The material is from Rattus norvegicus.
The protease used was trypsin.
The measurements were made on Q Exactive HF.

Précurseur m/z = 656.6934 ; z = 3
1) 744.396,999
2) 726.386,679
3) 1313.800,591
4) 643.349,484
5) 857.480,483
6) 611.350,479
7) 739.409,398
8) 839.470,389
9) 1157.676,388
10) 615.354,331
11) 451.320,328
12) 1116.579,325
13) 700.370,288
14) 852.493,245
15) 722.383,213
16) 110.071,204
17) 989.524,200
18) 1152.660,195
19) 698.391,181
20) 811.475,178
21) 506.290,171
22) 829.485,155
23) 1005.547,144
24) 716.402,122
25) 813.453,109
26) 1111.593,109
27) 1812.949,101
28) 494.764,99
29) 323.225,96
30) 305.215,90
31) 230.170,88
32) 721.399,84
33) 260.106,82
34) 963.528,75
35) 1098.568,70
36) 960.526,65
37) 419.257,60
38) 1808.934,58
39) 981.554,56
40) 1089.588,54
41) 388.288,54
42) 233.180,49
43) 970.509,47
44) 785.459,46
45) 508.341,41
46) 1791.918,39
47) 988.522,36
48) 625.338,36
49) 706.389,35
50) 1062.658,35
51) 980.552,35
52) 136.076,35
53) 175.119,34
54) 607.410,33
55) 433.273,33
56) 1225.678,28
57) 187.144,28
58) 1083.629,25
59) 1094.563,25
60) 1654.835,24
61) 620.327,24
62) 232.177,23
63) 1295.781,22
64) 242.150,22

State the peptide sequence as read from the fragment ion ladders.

For the precursor at m/z 656.6934 in charge state 3+, the neutral mass is 1967.058 Da.

Take water plus a proton (19.018) as the start and read the y series from the C-terminus:
y1 451.320: +432.302 = K(+304.21)
y2 611.350: +160.030 = C(+57.02)
y3 739.409: +128.059 = Q
y4 852.493: +113.084 = L/I
y5 980.552: +128.059 = Q
y6 1111.593: +131.041 = M
From the last y ion to the intact peptide (MH+): 856.47 = an open gap

Starting from a proton (1.007), the b series reads from the N-terminus:
b1 419.257: +418.250 = N with the terminal +304.21
b2 506.290: +87.033 = S
b3 643.349: +137.059 = H
b4 744.396: +101.047 = T
b5 857.480: +113.084 = L/I
b6 988.522: +131.042 = M
b7 1116.579: +128.057 = Q

Sequence matched: [TMTpro]-NSHTIMQIQC[Carbamidomethyl]K[TMTpro] (theoretical mass 1967.058 Da). The ladders do not distinguish L from I.

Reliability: 99%
Fragment ions: 744.396 = b(4), 726.386 = b(4)-H2O, 643.349 = b(3), 857.480 = b(5), 611.350 = y(2), 739.409 = y(3), 839.470 = b(5)-H2O, 615.354 = a(3), 451.320 = y(1), 1116.579 = b(7), 852.493 = y(4), 722.383 = y(3)-NH3, 110.071 = imm. H, 506.290 = b(2), 829.485 = a(5), 716.402 = a(4), 1111.593 = y(6), 494.764 = b(6)++, 305.215 = whole tag, 721.399 = y(3)-H2O, 260.106 = internal-MQ, 963.528 = y(5)-NH3, 1098.568 = b(7)-H2O, 960.526 = a(6), 419.257 = b(1), 970.509 = b(6)-H2O, 988.522 = b(6), 625.338 = b(3)-H2O, 980.552 = y(5), 1094.563 = y(6)-NH3, 242.150 = internal-QI